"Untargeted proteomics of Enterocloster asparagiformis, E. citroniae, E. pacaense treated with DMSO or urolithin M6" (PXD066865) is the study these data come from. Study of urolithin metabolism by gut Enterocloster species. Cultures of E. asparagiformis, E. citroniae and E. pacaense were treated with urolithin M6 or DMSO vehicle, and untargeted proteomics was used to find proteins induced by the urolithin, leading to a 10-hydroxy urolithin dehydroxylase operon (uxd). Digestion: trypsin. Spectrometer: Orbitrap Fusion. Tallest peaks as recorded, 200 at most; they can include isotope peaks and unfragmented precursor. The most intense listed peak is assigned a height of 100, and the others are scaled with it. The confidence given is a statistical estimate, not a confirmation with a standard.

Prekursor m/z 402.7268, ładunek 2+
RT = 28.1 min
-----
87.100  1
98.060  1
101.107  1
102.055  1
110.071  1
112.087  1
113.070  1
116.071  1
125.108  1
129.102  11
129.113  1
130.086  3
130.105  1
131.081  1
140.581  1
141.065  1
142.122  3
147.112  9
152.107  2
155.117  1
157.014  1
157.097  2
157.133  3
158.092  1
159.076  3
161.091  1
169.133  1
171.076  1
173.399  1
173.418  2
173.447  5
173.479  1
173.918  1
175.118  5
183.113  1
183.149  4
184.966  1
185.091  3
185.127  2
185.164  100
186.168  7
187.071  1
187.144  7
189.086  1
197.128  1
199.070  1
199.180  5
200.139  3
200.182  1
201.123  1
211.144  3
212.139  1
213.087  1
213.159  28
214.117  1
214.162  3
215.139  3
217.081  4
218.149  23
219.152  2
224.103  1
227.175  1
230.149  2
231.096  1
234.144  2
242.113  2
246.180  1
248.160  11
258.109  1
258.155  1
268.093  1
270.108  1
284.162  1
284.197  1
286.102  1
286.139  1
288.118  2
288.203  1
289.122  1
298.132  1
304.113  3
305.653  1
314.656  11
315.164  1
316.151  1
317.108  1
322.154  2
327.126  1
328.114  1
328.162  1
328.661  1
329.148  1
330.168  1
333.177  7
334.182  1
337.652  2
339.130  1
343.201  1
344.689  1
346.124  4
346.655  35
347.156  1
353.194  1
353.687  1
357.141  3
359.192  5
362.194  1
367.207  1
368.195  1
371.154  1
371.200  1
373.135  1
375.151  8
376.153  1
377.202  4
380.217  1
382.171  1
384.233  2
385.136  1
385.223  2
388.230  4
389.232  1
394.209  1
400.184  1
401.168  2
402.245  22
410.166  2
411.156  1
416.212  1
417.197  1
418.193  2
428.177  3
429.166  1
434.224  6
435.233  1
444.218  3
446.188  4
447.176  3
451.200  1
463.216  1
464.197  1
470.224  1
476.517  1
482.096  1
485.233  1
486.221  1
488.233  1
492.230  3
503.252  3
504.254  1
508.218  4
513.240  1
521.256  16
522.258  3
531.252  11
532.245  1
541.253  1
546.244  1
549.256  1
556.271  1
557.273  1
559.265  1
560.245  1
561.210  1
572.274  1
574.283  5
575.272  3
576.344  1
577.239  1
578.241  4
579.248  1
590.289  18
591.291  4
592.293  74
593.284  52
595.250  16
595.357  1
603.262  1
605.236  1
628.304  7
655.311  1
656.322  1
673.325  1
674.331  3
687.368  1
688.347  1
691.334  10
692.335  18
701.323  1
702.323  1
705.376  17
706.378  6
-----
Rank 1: VLASTDAK
Probability correct: 0.99
Modified residues: none; Formula: C34H61N9O13; Monoisotopic mass: 803.4389 Da; Precursor mass error: +0.2 ppm; Intensity explained: 48%; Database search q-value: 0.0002; Residues the ladder does not order: none
Explained peaks: 185.164: a2 | 592.293: y6 | 213.159: b2 | 218.149: y2 | 705.376: y7 | 521.256: y5 | 129.102: y1-H2O | 147.112: y1 | 375.151: int(ASTD) | 333.177: y3 | 186.168: a2+i | 434.224: y4 | 706.378: y7+i | 574.283: y6-H2O | 217.081: int(TD) | 522.258: y5+i | 130.086: y1-NH3 | 575.272: y6-NH3 | 200.139: y2-H2O | 304.113: int(STD) | 214.162: b2+i | 157.133: int(LA-CO) | 159.076: int(AS) | 185.127: int(LA) | 219.152: y2+i | 288.118: int(TDA) | 286.102: int(STD-H2O) | 201.123: y2-NH3 | 416.212: y4-H2O | 189.086: int(ST) | 284.197: b3 | 315.164: y3-H2O | 171.076: int(ST-H2O) | 687.368: y7-H2O | 376.153: int(ASTD)+i | 130.105: y1-H2O+i | 394.209: p-NH3(2+) | 353.194: y7(2+) | 161.091: int(ST-CO) | 316.151: y3-NH3 | 199.070: int(TD-H2O) | 101.107: immonium K | 417.197: y4-NH3 | 688.347: y7-NH3 | 270.108: int(TDA-H2O) | 187.071: int(DA) | 289.122: int(TDA)+i | 334.182: y3+i | 141.065: int(AS-H2O) | 131.081: int(AS-CO)